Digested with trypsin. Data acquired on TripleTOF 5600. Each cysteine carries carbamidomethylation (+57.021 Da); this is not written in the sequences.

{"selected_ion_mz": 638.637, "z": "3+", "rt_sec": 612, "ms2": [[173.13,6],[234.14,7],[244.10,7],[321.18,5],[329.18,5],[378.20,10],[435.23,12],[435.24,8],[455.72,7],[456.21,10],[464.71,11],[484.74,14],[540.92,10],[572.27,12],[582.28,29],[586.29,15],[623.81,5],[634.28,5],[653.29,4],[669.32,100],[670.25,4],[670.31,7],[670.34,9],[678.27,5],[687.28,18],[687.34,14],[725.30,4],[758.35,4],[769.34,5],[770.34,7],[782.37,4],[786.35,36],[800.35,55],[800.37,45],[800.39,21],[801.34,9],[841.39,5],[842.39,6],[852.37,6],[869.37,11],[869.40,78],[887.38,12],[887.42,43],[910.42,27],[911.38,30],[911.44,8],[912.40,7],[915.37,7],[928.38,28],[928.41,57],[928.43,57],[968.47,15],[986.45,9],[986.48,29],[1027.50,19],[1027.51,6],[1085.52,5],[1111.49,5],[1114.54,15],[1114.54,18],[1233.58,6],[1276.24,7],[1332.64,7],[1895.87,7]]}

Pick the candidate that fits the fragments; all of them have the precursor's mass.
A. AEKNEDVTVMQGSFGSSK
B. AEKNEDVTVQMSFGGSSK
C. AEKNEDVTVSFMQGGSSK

Result: B, AEKNEDVTVQMSFGGSSK. In terms of matched b and y ions, the counts are 13 for A, 17 for B and 14 for C.

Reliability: very strong
Fragment assignments: 669.32 (y7), 869.40 (b8-18), 928.41 (y9), 800.37 (y8), 887.42 (b8), 786.35 (b7), 911.38 (y9-17), 582.28 (y6), 986.48 (b9), 910.42 (y9-18), 1027.50 (y10), 687.28 (b6), 1114.54 (b10), 968.47 (b9-18), 484.74 (b9-18^2), 435.23 (y5), 572.27 (b5), 464.71 (y9^2), 378.20 (y4), 456.21 (y9-17^2), 455.72 (y9-18^2), 234.14 (y2), 329.18 (b3), 321.18 (y3), 769.34 (b7-17)